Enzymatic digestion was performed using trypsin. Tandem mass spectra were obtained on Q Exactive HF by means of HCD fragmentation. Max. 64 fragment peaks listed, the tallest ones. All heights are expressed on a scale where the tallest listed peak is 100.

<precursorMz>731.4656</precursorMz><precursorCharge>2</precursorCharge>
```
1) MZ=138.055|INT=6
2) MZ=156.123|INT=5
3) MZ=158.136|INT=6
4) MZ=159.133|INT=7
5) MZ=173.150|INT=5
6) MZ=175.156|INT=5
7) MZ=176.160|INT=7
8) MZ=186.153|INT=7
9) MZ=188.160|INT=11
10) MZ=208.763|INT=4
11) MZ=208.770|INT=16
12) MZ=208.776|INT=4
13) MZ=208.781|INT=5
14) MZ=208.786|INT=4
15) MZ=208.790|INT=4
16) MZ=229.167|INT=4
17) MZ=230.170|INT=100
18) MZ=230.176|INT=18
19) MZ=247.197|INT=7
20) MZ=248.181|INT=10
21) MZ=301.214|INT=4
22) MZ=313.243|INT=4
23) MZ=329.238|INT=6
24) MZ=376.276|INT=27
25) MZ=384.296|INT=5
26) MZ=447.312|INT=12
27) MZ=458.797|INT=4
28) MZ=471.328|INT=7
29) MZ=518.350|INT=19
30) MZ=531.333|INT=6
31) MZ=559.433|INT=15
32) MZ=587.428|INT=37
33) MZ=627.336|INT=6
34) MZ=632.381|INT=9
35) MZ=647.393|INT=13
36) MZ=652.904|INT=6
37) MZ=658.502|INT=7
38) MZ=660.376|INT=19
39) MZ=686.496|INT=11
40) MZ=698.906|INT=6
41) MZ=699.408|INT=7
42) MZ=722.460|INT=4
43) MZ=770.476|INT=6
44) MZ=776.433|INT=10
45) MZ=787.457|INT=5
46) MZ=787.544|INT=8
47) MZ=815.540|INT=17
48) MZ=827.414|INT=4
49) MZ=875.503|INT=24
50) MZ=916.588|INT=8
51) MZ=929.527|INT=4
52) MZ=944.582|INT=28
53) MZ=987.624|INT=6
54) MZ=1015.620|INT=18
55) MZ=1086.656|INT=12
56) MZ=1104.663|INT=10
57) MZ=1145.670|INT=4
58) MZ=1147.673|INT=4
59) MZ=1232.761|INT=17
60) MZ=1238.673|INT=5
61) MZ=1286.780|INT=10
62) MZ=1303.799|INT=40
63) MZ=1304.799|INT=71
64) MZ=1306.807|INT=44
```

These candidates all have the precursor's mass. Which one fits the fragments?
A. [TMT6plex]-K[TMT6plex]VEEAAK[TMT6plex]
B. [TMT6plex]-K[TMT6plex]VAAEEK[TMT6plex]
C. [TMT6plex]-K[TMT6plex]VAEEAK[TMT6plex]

Answer: A
Ion types: b and y; matched: 12 for A, 6 for B and 8 for C.

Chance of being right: 99%
Fragment annotation: 230.170 intact tag; 587.428 b1; 944.582 b4; 376.276 y1; 875.503 y6; 518.350 y3; 1015.620 b5; 815.540 b3; 559.433 a1; 647.393 y4; 447.312 y2; 1086.656 b6; 686.496 b2; 776.433 y5; 916.588 a4; 787.544 a3; 658.502 a2; 987.624 a5; 722.460 precursor-H2O++